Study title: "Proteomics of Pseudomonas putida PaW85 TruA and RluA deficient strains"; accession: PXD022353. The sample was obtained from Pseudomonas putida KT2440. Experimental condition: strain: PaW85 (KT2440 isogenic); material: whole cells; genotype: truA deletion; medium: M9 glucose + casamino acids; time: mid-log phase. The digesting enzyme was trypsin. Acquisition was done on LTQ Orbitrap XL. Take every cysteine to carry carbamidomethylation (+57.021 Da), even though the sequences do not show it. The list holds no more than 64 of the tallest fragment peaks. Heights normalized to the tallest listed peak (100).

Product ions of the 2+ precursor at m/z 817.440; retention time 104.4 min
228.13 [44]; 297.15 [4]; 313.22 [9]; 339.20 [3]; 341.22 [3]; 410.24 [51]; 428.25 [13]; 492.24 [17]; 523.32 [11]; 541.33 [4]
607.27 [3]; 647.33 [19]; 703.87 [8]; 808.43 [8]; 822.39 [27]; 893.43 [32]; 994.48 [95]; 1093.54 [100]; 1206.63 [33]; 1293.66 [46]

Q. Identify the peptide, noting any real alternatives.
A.
1) VGALSIVTASKDESTR [very high, 99%]

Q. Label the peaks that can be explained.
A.
b_3: 228.13
a_4: 313.22
b_4: 341.22
b_5-H2O: 410.24
b_5: 428.25
y_4: 492.24
b_6-H2O: 523.32
b_6: 541.33
y_5: 607.27
y_12++: 647.33
y_13++: 703.87
precursor-H2O++: 808.43
y_7: 822.39
y_8: 893.43
y_9: 994.48
y_10: 1093.54
y_11: 1206.63
y_12: 1293.66

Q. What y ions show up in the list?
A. y4, y5, y7, y8, y9, y10, y11, y12 and y13.

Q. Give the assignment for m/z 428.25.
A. The peak at m/z 428.25 is b_5: the first 5 residues (VGALS), charge 1+.

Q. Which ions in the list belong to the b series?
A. b3, b4, b5 and b6.